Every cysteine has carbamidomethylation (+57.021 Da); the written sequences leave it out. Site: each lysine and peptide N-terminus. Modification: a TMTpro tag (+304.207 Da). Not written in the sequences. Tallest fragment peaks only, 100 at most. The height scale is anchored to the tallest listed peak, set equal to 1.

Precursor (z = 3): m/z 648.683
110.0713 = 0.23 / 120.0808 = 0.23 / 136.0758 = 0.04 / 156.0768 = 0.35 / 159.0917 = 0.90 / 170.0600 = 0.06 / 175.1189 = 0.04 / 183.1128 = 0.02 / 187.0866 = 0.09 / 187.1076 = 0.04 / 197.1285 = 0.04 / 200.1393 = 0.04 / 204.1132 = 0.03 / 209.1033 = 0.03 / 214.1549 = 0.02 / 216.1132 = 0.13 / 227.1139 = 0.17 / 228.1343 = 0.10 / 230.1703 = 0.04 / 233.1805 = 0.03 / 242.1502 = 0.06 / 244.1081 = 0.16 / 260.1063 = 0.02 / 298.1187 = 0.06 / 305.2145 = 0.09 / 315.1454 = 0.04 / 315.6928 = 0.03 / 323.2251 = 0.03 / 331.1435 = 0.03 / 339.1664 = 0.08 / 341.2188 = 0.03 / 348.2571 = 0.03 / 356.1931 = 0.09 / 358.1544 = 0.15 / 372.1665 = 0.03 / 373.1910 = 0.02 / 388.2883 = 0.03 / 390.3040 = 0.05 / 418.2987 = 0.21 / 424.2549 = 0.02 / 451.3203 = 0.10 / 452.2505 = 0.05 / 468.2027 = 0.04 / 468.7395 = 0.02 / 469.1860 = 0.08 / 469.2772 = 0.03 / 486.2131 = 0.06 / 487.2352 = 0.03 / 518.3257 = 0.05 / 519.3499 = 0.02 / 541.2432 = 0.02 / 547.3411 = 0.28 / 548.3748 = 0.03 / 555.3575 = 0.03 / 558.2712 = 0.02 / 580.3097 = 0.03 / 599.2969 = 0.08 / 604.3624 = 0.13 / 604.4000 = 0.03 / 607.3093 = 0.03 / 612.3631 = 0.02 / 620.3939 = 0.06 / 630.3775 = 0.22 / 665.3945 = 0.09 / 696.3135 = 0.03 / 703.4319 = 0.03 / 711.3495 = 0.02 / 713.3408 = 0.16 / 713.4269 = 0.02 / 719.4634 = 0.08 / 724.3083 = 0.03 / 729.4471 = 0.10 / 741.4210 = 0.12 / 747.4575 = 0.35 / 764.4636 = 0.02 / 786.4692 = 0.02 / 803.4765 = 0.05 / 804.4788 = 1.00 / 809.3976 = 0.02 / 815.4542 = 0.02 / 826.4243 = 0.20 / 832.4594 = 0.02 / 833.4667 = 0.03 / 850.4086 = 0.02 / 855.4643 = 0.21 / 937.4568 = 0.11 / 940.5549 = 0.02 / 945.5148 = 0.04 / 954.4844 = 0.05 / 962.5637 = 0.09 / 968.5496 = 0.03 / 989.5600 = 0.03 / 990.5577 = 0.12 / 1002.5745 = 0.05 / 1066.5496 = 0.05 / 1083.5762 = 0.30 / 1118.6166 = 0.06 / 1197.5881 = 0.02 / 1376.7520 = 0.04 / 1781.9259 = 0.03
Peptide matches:
1) LETVGWQLNLQMAH, probability 0.99
PTMs: only the fixed ones
Molecular formula: C81[13C]7H139N21[15N]2O24S
Calculated monoisotopic mass: 1943.0260 Da
Share of listed intensity explained: 69%
Bond coverage: 12 of 13
Protein's organism: Rattus norvegicus
Termini: one end was not made by the enzyme
Identified fragments: 804.4788 -> b5, 159.0917 -> W immonium, 156.0768 -> y1, 747.4575 -> b4, 547.3411 -> b2, 110.0713 -> H immonium, 630.3775 -> b3-H2O, 418.2987 -> b1, 826.4243 -> y7, 227.1139 -> y2, 244.1081 -> internal GW, 713.3408 -> y6, 358.1544 -> y3, 216.1132 -> internal GW-CO, 990.5577 -> b6, 937.4568 -> y8-NH3, 228.1343 -> internal LN, 729.4471 -> b4-H2O, 962.5637 -> a6, 305.2145 -> cleaved tag, 356.1931 -> internal QLN, 469.1860 -> y4-NH3, 719.4634 -> a4, 599.2969 -> y5, 486.2131 -> y4, 1118.6166 -> b7, 620.3939 -> a3, 242.1502 -> internal QL, 954.4844 -> y8, 390.3040 -> a1, 468.2027 -> y4-H2O, 315.1454 -> internal WQ, 200.1393 -> internal LN-CO, 696.3135 -> y6-NH3, 469.2772 -> internal QLNL, 331.1435 -> internal QMA, 487.2352 -> internal NLQM, 341.2188 -> internal LNL, 372.1665 -> internal GWQ, 209.1033 -> y2-H2O, 214.1549 -> internal QL-CO, 786.4692 -> b5-H2O, 373.1910 -> internal LQM, 1197.5881 -> y10, 260.1063 -> internal QM, 809.3976 -> y7-NH3, 519.3499 -> a2

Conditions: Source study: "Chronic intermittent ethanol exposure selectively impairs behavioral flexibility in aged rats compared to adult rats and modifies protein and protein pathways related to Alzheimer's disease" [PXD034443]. The sample comes from Rattus norvegicus. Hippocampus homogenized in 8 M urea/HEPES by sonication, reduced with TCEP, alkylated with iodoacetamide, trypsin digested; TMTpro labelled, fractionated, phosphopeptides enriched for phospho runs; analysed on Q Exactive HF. The sample: material: hippocampus; time: aged (70 weeks old at start); tmt mix: ethanol gavage and water gavage rats; fraction: 10. Protein cleavage by trypsin. Instrument: Q Exactive HF.